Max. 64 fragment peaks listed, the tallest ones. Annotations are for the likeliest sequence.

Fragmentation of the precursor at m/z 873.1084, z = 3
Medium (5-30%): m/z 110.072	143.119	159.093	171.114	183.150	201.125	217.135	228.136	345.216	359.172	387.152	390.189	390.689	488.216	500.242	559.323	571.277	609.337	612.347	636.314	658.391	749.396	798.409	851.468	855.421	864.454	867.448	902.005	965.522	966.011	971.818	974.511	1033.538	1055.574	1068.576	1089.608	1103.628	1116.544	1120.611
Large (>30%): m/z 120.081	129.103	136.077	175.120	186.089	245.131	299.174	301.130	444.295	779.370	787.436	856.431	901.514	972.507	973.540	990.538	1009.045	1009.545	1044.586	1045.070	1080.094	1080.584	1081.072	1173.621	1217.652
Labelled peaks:
120.081,imm. F
159.093,imm. W
175.120,y1
186.089,b2
299.174,b3
359.172,int. PFN
444.295,y4
488.216,int. PFNE
559.323,y5
609.337,y11^2
612.347,b6
658.391,y6
787.436,y7
798.409,b7
973.540,y9
1120.611,y10
1217.652,y11
Suggested sequence: GQILAEWDPFNEPFVSEVDGVIR
Est. probability: 0.99
Could also be: none
PTMs: none | Molecular formula: C120H177N29O37 | Calculated monoisotopic mass: 2616.2860 Da | Mass error: +6.6 ppm | Share of listed intensity explained: 27% | Bond coverage: 12 of 22 | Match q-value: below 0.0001 | Organism: Nitratidesulfovibrio vulgaris

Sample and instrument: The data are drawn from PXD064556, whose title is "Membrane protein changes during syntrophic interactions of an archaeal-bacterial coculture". The study's record names Nitratidesulfovibrio vulgaris str. Hildenborough and Methanococcus maripaludis S2. Recorded for this sample: material: whole cells; medium: CCMA medium, anaerobic, 37 °C; time: stationary phase. Protease: trypsin. Spectra were recorded on Orbitrap Exploris 480 using HCD fragmentation.